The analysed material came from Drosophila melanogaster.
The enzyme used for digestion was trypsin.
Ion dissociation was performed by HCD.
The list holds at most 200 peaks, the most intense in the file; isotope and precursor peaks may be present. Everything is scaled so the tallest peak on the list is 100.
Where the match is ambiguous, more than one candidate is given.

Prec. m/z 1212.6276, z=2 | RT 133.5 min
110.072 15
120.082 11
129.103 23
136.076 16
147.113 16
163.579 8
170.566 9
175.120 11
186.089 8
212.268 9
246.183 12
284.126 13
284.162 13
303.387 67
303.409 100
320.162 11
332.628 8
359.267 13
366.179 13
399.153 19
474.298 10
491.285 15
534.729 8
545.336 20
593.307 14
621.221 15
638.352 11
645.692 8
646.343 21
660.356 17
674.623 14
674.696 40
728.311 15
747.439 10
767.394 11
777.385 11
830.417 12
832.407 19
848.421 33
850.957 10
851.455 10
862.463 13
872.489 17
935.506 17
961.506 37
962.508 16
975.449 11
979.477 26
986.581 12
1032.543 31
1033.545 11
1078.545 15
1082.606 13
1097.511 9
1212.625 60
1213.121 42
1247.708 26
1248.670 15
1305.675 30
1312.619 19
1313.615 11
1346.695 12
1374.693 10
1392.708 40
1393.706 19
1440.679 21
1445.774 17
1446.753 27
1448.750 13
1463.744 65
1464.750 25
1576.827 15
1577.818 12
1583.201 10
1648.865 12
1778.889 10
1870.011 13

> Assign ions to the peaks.
immonium F at 120.082 | y1-H2O+ at 129.103 | y1+ at 147.113 | y2+ at 246.183 | y3+ at 359.267 | y4+ at 474.298 | y5+ at 545.336 | b6+ at 646.343 | y6+ at 660.356 | b7+ at 777.385 | b8-H2O+ at 830.417 | y8+ at 832.407 | b8+ at 848.421 | b9+ at 961.506 | b9+ 13C at 962.508 | y9+ at 979.477 | b10+ at 1032.543 | b10+ 13C at 1033.545 | y10+ at 1078.545 | precursor++ at 1212.625 | precursor++ 13C at 1213.121 | y13+ at 1305.675 | b14+ at 1346.695 | y14-H2O+ at 1374.693 | y14+ at 1392.708 | y14+ 13C at 1393.706 | b15+ at 1445.774 | y15+ at 1463.744 | y15+ 13C at 1464.750 | y16+ at 1576.827 | y16+ 13C at 1577.818

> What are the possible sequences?
KSTLTDMAIASGGIVFGDDADLVK
Certainty: firm, 99%
Other candidates: n/a

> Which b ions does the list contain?
b6, b7, b8, b9, b10, b14 and b15.